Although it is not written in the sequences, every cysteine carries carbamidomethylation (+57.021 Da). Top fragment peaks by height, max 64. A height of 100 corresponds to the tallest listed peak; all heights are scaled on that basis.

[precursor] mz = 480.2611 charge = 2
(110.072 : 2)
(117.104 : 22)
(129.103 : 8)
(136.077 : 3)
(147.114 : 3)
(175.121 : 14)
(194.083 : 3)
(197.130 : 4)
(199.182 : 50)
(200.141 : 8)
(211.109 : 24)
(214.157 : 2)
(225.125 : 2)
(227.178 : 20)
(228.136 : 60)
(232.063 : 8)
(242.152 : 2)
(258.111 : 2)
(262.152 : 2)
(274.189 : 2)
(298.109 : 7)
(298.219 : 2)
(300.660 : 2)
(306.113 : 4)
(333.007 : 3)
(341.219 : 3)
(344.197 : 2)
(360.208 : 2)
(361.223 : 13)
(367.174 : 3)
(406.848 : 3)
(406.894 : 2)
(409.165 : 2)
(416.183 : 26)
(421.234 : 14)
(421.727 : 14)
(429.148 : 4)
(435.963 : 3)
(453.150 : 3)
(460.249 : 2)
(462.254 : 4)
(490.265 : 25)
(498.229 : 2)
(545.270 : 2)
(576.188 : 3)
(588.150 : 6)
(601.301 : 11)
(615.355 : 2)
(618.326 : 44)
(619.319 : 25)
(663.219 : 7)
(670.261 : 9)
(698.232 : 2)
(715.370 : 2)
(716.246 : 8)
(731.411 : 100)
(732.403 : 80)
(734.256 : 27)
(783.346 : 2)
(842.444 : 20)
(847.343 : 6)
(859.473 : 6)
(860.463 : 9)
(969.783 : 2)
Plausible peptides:
- VQIQESVR isolated at M+1 (moderate, 75%)
- VQIQ[Deamidated]ESVR (very weak, 15%)
The extra dalton could be deamidation or an isotope peak.
From protein: Phosphoribosyl pyrophosphate synthase-associated protein 2 (PRPSAP2, O60256); Location: 61-68; Precursor neutral mass: 958.508 Da (M+1 peak)
Ions assigned (top candidate): y1 at 175.121 | y2 at 274.189 | y3 at 361.223 | y4 at 490.265 | y5 at 618.326 | y6 at 731.411 | y7 at 859.473 | b2 at 228.136 | b3 at 341.219 | y3-NH3 at 344.197 | y5-NH3 at 601.301 | y5-H2O^2 at 300.660 | y7-NH3 at 842.444 | y7-H2O^2 at 421.234 | y7-NH3^2 at 421.727 | b2-NH3 at 211.109 | a2 at 200.141 | internal QI-CO at 214.157 | internal QI at 242.152 | internal QE at 258.111

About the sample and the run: The sample is from Homo sapiens. Protein digestion was performed with trypsin. Fragmented using HCD.